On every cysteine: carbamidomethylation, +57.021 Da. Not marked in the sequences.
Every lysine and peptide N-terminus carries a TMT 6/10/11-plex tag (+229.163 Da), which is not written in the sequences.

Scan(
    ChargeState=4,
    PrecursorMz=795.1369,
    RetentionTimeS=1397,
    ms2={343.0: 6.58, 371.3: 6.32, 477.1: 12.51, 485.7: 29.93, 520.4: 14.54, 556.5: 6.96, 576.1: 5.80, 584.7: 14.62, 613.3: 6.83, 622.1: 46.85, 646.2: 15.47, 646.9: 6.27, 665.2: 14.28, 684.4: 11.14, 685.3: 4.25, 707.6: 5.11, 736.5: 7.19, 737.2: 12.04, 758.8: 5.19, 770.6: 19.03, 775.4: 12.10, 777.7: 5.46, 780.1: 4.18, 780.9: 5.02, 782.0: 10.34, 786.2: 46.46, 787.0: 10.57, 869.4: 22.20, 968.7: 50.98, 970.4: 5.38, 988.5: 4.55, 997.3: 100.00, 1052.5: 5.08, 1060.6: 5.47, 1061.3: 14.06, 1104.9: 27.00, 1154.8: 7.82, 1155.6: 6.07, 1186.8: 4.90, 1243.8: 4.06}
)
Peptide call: LAAAQGQTSQGPTQDGGALETSPHEDEPR
Certainty: 0.90
Elemental formula: C128[13C]4H210N39[15N]O51
Theoretical neutral mass: 3176.5173 Da
Intensity explained: 64%
Protein's organism: Mus musculus
Residues the ladder does not order: L1-A4, G6-Q7, P12-P23, H24-R29
Labelled peaks:
782.0 → y6
968.7 → y18++
646.2 → y18+++
997.3 → y19++
665.2 → y19+++
1061.3 → y20++
1104.9 → y21++
1154.8 → y22++
770.6 → y22+++
556.5 → b4
684.4 → b5
970.4 → b8
485.7 → b8++
622.1 → b11++
869.4 → b7 or y16++
685.3 → b5 isotope

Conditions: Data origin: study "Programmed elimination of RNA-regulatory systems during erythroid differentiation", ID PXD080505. Species in the dataset: Homo sapiens and Mus musculus. Sample conditions: material: sorted blood reticulocytes; method: TMT multiplexed, SPS-MS3 with FAIMS; fraction: BPRP fraction 08. Cleavage enzyme: trypsin. Acquired with CID fragmentation. Fragment tolerance: 0.5 m/z.